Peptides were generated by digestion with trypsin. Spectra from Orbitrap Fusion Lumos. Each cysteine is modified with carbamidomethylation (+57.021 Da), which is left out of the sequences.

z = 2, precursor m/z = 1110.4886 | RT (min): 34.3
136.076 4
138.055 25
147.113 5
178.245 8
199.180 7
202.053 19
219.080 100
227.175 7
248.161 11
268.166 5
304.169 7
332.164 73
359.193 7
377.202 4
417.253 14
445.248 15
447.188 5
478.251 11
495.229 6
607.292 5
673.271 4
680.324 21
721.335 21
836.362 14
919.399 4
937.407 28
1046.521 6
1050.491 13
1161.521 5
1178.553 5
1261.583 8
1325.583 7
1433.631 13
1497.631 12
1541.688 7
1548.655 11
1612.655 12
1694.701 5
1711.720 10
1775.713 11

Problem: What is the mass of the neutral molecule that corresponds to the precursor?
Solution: Subtract 1.00728 from the m/z and multiply the result by 2: 2218.963 Da.

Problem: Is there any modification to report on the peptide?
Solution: Yes, this peptide has oxidation on M2 and oxidation on M9.

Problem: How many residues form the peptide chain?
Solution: The peptide has 19 residues.

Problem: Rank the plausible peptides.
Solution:
1) AM(ox)IIYDGDM(ox)QLTDNETETK, 99%

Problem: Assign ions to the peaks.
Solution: 136.08 -> immonium Y | 147.11 -> y1+ | 199.18 -> int. II-CO | 219.08 -> b2+ | 227.18 -> int. II | 248.16 -> y2+ | 268.17 -> b3-CH4SO+ | 304.17 -> a3+ | 332.16 -> b3+ | 359.19 -> y3-H2O+ | 377.20 -> y3+ | 417.25 -> a4+ | 445.25 -> b4+ | 478.25 -> y4+ | 607.29 -> y5+ | 721.34 -> y6+ | 836.36 -> y7+ | 919.40 -> y8-H2O+ | 937.41 -> y8+ | 1050.49 -> y9+ | 1161.52 -> y10-NH3+ | 1178.55 -> y10+ | 1261.58 -> y11-CH4SO+ | 1325.58 -> y11+ | 1433.63 -> y13-CH4SO+ | 1497.63 -> y13+ | 1548.66 -> y14-CH4SO+ | 1612.66 -> y14+ | 1711.72 -> y15-CH4SO+ | 1775.71 -> y15+

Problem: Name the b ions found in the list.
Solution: b2, b3 and b4.

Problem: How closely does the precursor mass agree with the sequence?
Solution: The mass error is +0.8 ppm, as the calculated m/z is 1110.4878.

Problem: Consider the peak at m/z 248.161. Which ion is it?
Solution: m/z 248.161 is due to y2+, that is, the last 2 residues (TK), charge 1+.